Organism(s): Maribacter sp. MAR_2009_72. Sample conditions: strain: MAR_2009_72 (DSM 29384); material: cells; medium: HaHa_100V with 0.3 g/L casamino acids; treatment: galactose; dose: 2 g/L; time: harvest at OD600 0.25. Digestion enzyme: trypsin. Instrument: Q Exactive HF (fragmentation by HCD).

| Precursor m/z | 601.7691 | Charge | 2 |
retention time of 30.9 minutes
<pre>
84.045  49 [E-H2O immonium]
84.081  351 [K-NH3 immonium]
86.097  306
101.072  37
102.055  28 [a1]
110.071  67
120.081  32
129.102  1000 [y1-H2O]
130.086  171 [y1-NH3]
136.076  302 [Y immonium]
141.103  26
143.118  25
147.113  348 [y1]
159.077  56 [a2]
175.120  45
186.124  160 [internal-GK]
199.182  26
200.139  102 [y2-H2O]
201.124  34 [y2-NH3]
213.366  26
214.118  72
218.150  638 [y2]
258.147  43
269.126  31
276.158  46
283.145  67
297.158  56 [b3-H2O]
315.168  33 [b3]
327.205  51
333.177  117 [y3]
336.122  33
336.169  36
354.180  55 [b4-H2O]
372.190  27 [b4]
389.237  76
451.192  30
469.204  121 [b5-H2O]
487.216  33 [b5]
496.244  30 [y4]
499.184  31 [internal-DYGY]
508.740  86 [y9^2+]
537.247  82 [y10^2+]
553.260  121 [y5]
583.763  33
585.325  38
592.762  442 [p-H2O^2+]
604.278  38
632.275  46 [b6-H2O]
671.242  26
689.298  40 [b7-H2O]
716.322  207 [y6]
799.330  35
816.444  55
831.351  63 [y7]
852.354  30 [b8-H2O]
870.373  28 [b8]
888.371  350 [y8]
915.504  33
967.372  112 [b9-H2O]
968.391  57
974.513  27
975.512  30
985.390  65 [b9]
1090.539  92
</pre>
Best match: EGKGDYGYDAK (confident, 99%)
PTMs: none; Calculated mass: 1201.5251 Da; Intensity explained: 78%; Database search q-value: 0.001; Peptide ends: one end was not made by the enzyme; Order taken from the database: none